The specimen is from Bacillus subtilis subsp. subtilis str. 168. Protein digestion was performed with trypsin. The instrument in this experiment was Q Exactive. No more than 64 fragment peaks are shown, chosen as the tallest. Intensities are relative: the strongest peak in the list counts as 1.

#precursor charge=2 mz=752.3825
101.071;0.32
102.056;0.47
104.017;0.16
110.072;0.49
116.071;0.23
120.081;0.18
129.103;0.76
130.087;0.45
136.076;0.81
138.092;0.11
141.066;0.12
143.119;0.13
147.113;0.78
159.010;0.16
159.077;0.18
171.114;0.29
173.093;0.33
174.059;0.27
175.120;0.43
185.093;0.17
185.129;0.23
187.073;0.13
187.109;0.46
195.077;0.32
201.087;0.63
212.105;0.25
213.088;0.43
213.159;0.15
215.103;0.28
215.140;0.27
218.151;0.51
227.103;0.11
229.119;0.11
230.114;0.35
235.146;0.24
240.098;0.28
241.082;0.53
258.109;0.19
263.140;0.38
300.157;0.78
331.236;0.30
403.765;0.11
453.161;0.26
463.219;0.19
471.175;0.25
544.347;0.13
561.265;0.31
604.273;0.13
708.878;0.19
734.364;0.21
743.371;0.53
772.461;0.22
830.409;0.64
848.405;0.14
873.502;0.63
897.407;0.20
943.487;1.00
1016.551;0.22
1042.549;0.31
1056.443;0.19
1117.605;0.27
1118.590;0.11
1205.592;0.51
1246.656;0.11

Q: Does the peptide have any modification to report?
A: Yes. On the peptide: methylation on E5.

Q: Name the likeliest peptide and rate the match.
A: QEETE[+14.0157]TDLNVLAK, 90%

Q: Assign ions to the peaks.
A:
mz,ion
147.113,y1
218.151,y2
331.236,y3
544.347,y5
772.461,y7
873.502,y8
1016.551,y9
1117.605,y10
1246.656,y11
258.109,b2
129.103,y1-H2O
130.087,y1-NH3
240.098,b2-H2O
241.082,b2-NH3
471.175,b4-NH3
1056.443,b9-H2O
101.071,a1
230.114,a2
743.371,precursor-H2O++
102.056,immonium E